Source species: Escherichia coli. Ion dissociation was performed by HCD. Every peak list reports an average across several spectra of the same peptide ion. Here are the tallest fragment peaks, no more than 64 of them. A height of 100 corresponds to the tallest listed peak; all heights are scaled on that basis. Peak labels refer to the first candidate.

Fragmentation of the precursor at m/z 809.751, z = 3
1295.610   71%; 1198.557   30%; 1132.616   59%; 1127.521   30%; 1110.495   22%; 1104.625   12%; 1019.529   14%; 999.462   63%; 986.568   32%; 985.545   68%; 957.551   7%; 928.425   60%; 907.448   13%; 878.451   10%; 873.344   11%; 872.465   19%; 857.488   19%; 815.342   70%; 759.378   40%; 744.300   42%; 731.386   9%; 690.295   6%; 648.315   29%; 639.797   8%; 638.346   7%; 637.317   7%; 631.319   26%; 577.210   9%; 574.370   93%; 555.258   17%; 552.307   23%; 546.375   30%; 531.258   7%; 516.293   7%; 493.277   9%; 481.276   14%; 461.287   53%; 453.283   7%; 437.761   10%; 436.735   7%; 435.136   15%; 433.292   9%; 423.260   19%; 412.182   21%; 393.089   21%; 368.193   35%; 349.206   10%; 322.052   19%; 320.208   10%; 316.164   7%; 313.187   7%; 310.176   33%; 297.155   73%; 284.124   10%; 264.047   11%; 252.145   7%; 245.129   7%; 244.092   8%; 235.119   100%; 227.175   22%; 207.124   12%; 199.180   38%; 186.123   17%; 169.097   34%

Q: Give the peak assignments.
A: [(235.119, "int. PH"), (574.370, "b5"), (297.155, "int. PAQ"), (1295.610, "y11"), (985.545, "b9"), (1132.616, "b10"), (461.287, "b4"), (199.180, "a2"), (368.193, "int. PAQA"), (169.097, "int. PA"), (310.176, "y2"), (546.375, "a5"), (648.315, "y11^2+"), (631.319, "int. PHIPAD"), (552.307, "int. PAQALA"), (227.175, "b2"), (412.182, "int. PADQ"), (857.488, "b8"), (423.260, "y3"), (481.276, "int. PAQAL"), (1104.625, "a10"), (207.124, "int. PH-CO"), (284.124, "int. PAD"), (433.292, "a4"), (493.277, "b9^2+"), (639.797, "y11-NH3^2+"), (244.092, "int. DQ"), (313.187, "int. QAL"), (245.129, "int. FP"), (316.164, "int. FPA"), (516.293, "int. PHIPA"), (957.551, "a9")]

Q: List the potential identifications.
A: LLPHIPADQFPAQALAC(cam)E(diox)LYK [0.99]